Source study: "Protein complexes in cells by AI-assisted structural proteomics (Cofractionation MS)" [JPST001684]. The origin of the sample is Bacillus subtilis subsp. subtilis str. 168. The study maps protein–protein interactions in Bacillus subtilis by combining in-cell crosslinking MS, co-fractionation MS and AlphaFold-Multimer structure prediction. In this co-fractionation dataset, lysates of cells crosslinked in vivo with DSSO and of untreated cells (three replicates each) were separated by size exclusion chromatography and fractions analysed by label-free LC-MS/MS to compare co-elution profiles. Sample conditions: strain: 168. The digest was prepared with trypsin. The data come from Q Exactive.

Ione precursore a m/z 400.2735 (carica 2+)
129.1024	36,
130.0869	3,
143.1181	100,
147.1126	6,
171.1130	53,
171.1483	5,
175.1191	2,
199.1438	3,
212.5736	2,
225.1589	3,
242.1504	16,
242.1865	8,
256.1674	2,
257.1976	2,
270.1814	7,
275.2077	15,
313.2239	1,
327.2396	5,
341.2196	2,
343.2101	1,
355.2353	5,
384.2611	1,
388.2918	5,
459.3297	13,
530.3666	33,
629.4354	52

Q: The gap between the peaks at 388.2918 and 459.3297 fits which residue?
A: Spacing 71.0379 -> alanine (A), residue mass 71.0371.

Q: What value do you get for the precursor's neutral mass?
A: 798.532 Da, which is the difference m/z − 1.00728 multiplied by 2.

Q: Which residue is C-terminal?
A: Lysine, symbol K.

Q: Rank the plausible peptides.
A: AVVAALKK
Chance of being right: 0.99

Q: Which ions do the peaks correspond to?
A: 143.12 = a2 | 171.11 = b2 | 629.44 = y6 | 129.10 = y1-H2O | 530.37 = y5 | 242.15 = int(VAA) | 275.21 = y2 | 459.33 = y4 | 242.19 = a3 | 270.18 = b3 | 147.11 = y1 | 355.24 = int(VAAL) | 388.29 = y3 | 171.15 = int(VV-CO) | 130.09 = y1-NH3 | 199.14 = int(VV) | 257.20 = y2-H2O | 256.17 = int(AAL) | 341.22 = b4 | 313.22 = a4 | 384.26 = int(AALK)

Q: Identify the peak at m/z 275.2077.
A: m/z 275.2077, ion y2, the last 2 residues (KK), charge 1+.

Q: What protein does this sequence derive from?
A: Dihydrolipoyllysine-residue succinyltransferase component of 2-oxoglutarate dehydrogenase complex (odhB, P16263), residues 252 to 259.

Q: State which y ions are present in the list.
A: y1, y2, y3, y4, y5 and y6.